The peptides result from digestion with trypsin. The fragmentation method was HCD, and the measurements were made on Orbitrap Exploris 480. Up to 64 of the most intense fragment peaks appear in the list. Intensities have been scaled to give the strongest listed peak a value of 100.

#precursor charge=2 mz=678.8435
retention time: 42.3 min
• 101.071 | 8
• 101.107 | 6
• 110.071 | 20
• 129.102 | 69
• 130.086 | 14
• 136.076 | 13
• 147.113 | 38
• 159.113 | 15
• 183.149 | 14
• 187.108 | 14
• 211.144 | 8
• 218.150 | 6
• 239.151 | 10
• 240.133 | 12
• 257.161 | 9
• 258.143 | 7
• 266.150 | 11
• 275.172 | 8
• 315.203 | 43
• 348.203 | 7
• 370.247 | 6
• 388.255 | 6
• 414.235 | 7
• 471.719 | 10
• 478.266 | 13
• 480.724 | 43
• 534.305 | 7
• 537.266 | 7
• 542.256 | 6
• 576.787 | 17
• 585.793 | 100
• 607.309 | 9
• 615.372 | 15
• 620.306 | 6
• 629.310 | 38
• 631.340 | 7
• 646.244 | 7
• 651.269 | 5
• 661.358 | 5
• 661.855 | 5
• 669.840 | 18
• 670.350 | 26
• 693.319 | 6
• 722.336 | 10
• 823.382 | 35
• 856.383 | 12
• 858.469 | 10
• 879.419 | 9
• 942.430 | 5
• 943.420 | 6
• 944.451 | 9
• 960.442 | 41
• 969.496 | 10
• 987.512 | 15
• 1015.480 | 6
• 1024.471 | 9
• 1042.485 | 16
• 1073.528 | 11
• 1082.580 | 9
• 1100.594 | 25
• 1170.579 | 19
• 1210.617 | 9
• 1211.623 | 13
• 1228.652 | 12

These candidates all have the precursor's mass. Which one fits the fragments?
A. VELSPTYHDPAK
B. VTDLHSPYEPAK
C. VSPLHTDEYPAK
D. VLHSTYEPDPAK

C, that is, VSPLHTDEYPAK.

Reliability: 99%
Fragment annotation: 585.793 (y10²⁺), 129.102 (y1-H2O), 480.724 (y8²⁺), 315.203 (y3), 960.442 (y8), 147.113 (y1), 629.310 (y11²⁺), 823.382 (y7), 110.071 (imm(H)), 1170.579 (y10), 669.840 (precursor-H2O²⁺), 576.787 (y10-H2O²⁺), 1042.485 (b9), 159.113 (a2), 183.149 (internal PL-CO), 130.086 (y1-NH3), 187.108 (b2), 478.266 (y4), 136.076 (imm(Y)), 266.150 (b3-H2O), 1073.528 (y9), 471.719 (y8-H2O²⁺), 722.336 (y6), 1024.471 (b9-H2O), 607.309 (y5), 879.419 (b8), 211.144 (internal PL), 537.266 (y9²⁺), 348.203 (internal PLH), 534.305 (b5), 620.306 (y11-H2O²⁺), 693.319 (internal PLHTDE), 218.150 (y2), 101.107 (imm(K)), 943.420 (y8-NH3), 942.430 (y8-H2O)
Likely also present: KQIENLNELQK (2+, m/z 678.88): 257.161 (b2), 275.172 (y2), 370.247 (b3), 388.255 (y3), 631.340 (y5), 858.469 (y7), 969.496 (b8), 987.512 (y8), 1082.580 (b9), 1100.594 (y9), 1228.652 (y10)